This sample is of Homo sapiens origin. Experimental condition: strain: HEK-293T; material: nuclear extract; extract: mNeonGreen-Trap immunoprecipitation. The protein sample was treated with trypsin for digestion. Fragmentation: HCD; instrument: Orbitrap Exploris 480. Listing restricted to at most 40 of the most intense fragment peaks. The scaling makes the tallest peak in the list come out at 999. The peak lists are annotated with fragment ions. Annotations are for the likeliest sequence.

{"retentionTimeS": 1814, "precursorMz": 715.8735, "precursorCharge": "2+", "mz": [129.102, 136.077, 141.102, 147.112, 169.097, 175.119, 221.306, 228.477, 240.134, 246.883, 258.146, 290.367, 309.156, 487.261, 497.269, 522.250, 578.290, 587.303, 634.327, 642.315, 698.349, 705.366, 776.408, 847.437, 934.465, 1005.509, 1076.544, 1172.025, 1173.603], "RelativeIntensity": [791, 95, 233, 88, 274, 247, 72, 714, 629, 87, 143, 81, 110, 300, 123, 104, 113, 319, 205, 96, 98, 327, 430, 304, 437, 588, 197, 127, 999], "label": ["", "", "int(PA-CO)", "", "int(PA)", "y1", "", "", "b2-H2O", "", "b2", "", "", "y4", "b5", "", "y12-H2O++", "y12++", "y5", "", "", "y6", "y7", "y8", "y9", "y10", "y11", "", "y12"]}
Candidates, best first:
1. KEPAASAAAFPSQR - 0.99
Modified residues: none
Calculated mass: 1429.7314 Da
Error: +0.7 ppm
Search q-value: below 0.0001
Protein: Zinc finger protein 281 (ZNF281, Q9Y2X9)
Organism: Homo sapiens
Measured neutral mass: 1429.732 Da